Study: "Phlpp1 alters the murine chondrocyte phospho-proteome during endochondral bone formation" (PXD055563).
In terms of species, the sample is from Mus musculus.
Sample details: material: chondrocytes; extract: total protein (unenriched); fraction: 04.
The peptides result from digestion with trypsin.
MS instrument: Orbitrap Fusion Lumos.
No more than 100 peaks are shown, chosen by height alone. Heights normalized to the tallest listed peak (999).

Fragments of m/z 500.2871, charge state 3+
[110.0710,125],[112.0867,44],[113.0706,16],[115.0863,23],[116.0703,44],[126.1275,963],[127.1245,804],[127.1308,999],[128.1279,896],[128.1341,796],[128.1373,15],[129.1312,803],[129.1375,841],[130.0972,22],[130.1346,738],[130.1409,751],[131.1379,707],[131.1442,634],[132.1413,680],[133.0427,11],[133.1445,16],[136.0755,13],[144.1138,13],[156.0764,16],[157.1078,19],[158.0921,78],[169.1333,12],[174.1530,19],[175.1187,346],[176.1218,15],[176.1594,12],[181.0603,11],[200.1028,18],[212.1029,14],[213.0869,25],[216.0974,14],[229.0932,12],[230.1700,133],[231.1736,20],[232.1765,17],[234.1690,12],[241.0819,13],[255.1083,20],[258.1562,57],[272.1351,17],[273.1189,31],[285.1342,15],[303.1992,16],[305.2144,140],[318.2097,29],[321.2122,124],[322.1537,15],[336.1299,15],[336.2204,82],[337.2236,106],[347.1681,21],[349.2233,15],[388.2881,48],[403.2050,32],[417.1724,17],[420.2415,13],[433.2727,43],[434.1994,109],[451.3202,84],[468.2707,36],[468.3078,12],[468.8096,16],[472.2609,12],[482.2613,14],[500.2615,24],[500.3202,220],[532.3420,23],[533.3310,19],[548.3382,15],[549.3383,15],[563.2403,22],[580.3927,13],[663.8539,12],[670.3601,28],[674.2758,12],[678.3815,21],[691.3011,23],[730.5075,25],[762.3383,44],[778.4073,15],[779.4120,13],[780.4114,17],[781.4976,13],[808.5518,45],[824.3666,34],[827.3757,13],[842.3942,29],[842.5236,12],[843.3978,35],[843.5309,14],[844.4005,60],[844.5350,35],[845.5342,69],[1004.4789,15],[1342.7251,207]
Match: (+304.21)-K(+304.21)AQESGDR (firm, 99%)
Mods: a TMTpro tag on the N-terminus and a TMTpro tag on K1; Formula: C50[13C]14H109N15[15N]4O21; Calculated monoisotopic mass: 1497.8397 Da; Mass error: -0.1 ppm; Source protein: Protein FAM25A (Fam25a, Q8CF02); Protein positions: 53-60; Protein's organism: Mus musculus; Neutral mass: 1497.839 Da
Peak identities:
ion	m/z
immonium R-17	112.0867
reporter ion	126.1275
reporter ion	127.1245
reporter ion	127.1308
reporter ion	128.1279
reporter ion	128.1341
reporter ion	128.1373
reporter ion	129.1312
reporter ion	129.1375
reporter ion	130.1346
reporter ion	130.1409
reporter ion	131.1379
reporter ion	131.1442
reporter ion	132.1413
reporter ion	133.1445
y1-18	157.1078
y1-17	158.0921
y1	175.1187
y1 M+1	176.1218
y2-18	272.1351
y2-17	273.1189
whole tag	305.2144
y3	347.1681
y4-17	417.1724
y4	434.1994
b3^2	468.8096
b4^2	533.3310
y5	563.2403
y6-17	674.2758
y6	691.3011
y7	762.3383
b2	808.5518